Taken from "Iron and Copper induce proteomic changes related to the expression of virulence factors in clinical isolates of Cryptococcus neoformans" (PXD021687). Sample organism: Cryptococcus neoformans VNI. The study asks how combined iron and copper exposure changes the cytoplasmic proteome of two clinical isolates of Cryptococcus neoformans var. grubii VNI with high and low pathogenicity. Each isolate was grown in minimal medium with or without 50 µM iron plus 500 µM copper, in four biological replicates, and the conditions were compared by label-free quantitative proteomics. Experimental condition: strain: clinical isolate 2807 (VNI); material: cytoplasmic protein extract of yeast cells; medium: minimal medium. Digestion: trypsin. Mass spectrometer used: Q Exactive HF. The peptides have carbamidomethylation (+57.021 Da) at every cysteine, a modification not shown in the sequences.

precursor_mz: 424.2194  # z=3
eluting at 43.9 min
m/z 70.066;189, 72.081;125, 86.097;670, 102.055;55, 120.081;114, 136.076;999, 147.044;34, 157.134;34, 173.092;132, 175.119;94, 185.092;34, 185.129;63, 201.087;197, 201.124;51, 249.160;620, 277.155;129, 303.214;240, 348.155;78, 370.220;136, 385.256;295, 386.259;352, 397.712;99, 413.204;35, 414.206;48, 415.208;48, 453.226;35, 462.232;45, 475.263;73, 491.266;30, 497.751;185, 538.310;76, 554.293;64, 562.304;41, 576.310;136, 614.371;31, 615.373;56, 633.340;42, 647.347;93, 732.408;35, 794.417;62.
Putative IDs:
#1 YLAEFATGDKR, probability 99%
PTMs: none | Formula: C57H87N15O18 | Monoisotopic mass: 1269.6354 Da | Intensity explained: 72% | Protein match: Protein BMH2 (CNAG_05235, J9VS17) | Precursor neutral mass: 1269.636 Da | Order not fixed by the main ion series: G8-D9
Interpreted peaks:
mz,ion
175.119,y1+ +R
303.214,y2+ +K
475.263,y4+ +GD
576.310,y5+ +T
647.347,y6+ +A
794.417,y7+ +F
397.712,y7++
462.232,y8++ +E
497.751,y9++ +A
554.293,y10++ +L
277.155,b2+ +YL
453.226,y8-H2O++
249.160,a2+
157.134,int(LA-CO)
173.092,int(AT)
185.129,int(LA)
201.087,int(AE)
348.155,int(AEF)
86.097,immonium L/I
102.055,immonium E
120.081,immonium F
136.076,immonium Y